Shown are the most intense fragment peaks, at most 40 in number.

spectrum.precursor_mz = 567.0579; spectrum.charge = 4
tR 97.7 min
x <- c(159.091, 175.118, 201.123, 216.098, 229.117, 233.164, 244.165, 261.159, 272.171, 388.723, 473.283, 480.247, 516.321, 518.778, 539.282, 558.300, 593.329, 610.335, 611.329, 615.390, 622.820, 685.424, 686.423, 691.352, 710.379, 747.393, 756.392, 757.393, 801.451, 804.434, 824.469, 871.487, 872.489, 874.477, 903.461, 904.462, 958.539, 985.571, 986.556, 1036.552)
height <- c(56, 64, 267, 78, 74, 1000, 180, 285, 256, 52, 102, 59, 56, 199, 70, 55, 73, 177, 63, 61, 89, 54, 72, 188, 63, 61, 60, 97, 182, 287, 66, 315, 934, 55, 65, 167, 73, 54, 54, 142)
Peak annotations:
175.12 → y1+ +R
473.28 → y4+ +GQL
610.34 → y5+ +H
824.47 → y7+ +TI
1036.55 → y9+ +PD
518.78 → y9++
691.35 → b8+
804.43 → b9+ +I
622.82 → y11-NH3++
871.49 → y16-NH3++
558.30 → b12-NH3++
Proposed sequence: GGGPTHLAILSQPPDTIHGQLR - 90%
Modified residues: none | Calculated monoisotopic mass: 2264.2026 Da | Cleavages seen: 7 of 21 | Residues whose order the peaks leave open: G1-A8, L10-P13, P14-D15, T16-I17, G19-L21

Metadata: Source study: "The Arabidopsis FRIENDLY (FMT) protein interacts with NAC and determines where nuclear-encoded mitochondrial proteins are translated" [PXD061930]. Taxon: Arabidopsis thaliana. The study asks which proteins are near the Arabidopsis FRIENDLY (FMT) protein during translation, using TurboID proximity labelling. Seedlings expressing Turbo-FMT or the Turbo-YFP control were labelled with biotin, with or without prior cycloheximide to block translation. Biotinylated proteins were purified and identified by LC-MS/MS. Sample details: material: seedlings; time: 8 days growth, 6 h biotin labelling; medium: liquid medium; extract: streptavidin-purified biotinylated proteins, on-bead trypsin digest. Protease used: trypsin. Acquisition was done on Q Exactive Plus.